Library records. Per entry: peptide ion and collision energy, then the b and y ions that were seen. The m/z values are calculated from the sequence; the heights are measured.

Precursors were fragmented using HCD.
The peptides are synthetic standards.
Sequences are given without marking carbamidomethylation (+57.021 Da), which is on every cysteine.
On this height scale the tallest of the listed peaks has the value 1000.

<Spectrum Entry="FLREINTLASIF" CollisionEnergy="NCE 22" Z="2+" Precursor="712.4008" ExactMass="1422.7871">
<masses>166.086 279.170 366.202 417.261 437.239 437.743 494.285 529.803 550.324 573.319 629.861 659.388 773.430 874.478 987.562 1058.599 1145.631 1258.715</masses>
<heights>167 500 200 33 167 100 400 567 133 1000 200 100 67 133 267 467 667 67</heights>
<assignment>"y1" "y2" "y3" "b3" "y4" "b7 2+" "b8 2+" "b9 2+" "y5" "b10 2+" "b11 2+" "b5" "b6" "b7" "b8" "b9" "b10" "b11"</assignment>
</Spectrum>

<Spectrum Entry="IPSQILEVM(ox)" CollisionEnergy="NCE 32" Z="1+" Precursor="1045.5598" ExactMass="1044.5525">
<masses>166.053 211.144 265.122 298.176 394.164 426.235 507.248 539.319 620.332 652.403 781.445 880.514 932.476</masses>
<heights>90 70 140 40 20 1000 50 630 20 150 190 50 20</heights>
<assignment>"y1" "b2" "y2" "b3" "y3" "b4" "y4" "b5" "y5" "b6" "b7" "b8" "y8"</assignment>
</Spectrum>

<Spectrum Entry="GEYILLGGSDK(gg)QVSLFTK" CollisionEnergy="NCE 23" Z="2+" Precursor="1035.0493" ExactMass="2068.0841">
<masses>248.160 350.135 395.229 463.219 508.313 576.303 595.345 689.387 694.413 746.408 747.402 803.430 803.944 822.472 860.486 890.462 942.017 961.997 1005.489 1064.610 1179.637 1247.627 1266.669 1323.690 1375.685 1380.712 1474.754 1493.796 1674.870</masses>
<heights>60 190 210 320 90 420 250 380 60 140 140 90 240 40 140 40 130 70 50 100 80 50 130 300 50 1000 120 340 50</heights>
<assignment>"y2" "b3" "y3" "b4" "y4" "b5" "y5" "b6" "y6" "b7" "y13 2+" "b8" "y14 2+" "y7" "y15 2+" "b9" "y16 2+" "b17 2+" "b10" "y8" "y9" "b11" "y10" "y11" "b12" "y12" "b13" "y13" "b15"</assignment>
</Spectrum>

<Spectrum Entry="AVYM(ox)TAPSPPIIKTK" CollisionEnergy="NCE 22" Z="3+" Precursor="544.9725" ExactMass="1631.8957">
<masses>171.113 334.176 376.255 398.768 481.212 489.340 490.811 526.329 576.853 582.259 602.424 650.371 653.296 699.476 731.902 796.529 837.381 980.614 1152.699</masses>
<heights>220 50 10 440 40 20 160 70 130 40 20 230 110 260 1000 80 100 120 10</heights>
<assignment>"b2" "b3" "y3" "y7 2+" "b4" "y4" "y9 2+" "y10 2+" "y11 2+" "b5" "y5" "y12 2+" "b6" "y6" "y13 2+" "y7" "b8" "y9" "y11"</assignment>
</Spectrum>